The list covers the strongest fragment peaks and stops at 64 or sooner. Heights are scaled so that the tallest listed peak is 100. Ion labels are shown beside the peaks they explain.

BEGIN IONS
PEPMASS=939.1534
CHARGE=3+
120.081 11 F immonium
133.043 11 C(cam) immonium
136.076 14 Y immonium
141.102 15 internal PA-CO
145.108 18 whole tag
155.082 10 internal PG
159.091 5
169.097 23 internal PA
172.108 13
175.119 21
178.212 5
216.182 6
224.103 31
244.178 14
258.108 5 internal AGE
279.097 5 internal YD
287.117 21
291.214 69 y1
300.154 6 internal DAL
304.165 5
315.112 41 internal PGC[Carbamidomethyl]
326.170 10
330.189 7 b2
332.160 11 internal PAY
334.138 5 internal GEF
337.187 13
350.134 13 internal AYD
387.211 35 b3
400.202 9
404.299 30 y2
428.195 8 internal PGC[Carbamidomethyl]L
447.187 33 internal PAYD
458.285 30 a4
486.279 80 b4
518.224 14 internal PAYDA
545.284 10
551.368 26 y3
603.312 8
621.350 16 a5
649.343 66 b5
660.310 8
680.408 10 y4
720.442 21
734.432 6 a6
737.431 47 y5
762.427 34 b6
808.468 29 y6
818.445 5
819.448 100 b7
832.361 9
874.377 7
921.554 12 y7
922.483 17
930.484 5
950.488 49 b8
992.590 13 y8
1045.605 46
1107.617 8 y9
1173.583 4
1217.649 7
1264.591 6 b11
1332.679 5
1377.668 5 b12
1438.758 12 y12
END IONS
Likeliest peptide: [iTRAQ4plex]-GQGVYLGMPGC[Carbamidomethyl]LPAYDALAGEFIK[iTRAQ4plex] (0.99)
PTMs: an iTRAQ 4-plex tag on the N-terminus, carbamidomethylation on C11 and an iTRAQ 4-plex tag on K24; Precursor mass error: +2.0 ppm; Explained intensity: 75%; Backbone bonds with an ion: 18 of 23; From protein: Endoplasmic reticulum resident protein 29 (Erp29, P57759); Protein positions: 149-172; Neutral mass: 2814.438 Da; Order taken from the database: G1-Q2, P9-C11, P13-Y15

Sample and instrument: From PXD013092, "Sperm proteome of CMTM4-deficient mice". Organism of origin: Mus musculus. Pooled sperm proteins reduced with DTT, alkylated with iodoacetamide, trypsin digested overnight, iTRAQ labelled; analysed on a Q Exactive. Conditions of this sample: material: sperm; itraq mix: Cmtm4 knockout and wild type. The proteins had been digested by trypsin. Measurements were performed with Q Exactive as the instrument.